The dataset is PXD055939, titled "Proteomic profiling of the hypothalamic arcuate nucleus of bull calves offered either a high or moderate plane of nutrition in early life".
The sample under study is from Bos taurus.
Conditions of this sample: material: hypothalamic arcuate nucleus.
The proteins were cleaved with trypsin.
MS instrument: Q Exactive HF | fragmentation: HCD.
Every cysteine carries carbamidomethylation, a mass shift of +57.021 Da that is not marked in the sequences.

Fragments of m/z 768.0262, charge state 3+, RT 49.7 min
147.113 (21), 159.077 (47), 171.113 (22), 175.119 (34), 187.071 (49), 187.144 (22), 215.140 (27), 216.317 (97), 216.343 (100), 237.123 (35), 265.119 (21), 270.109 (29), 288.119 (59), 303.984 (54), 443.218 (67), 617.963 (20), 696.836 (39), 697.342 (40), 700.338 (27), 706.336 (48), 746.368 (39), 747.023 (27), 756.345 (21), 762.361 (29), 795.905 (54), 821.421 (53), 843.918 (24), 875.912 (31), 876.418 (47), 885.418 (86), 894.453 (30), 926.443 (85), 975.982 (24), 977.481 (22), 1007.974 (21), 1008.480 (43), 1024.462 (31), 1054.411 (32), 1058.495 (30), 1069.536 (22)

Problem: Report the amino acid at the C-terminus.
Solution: Arginine, written R.

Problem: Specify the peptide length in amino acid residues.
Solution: Peptide length = 20 residues.

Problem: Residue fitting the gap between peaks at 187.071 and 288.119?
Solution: Gap 101.048: threonine (T), residue mass 101.048.

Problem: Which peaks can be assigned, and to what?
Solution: y1 +R 175.119; y7 885.418; y7^2+ 443.218; y9 +AL 1069.536; y12^2+ +GHE 696.836; y13^2+ +V 746.368; y14^2+ +V 795.905; y15^2+ +C 875.912; y16^2+ +T 926.443; y17^2+ +Y 1007.974; y18^2+ +T 1058.495; b2 +GE 187.071; b3 +T 288.119; y7-64 821.421; y15-64^2+ 843.918; y17-64^2+ 975.982; b3-18 270.109; a2 159.077; prec-17^3+ 762.361; int(TY-28) 237.123; int(TY) 265.119; y12^2+ iso1 697.342; y15^2+ iso1 876.418; y17^2+ iso1 1008.480

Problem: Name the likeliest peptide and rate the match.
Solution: GETYTCVVGHEALPHM[+15.9949]VTER (confidence 99%)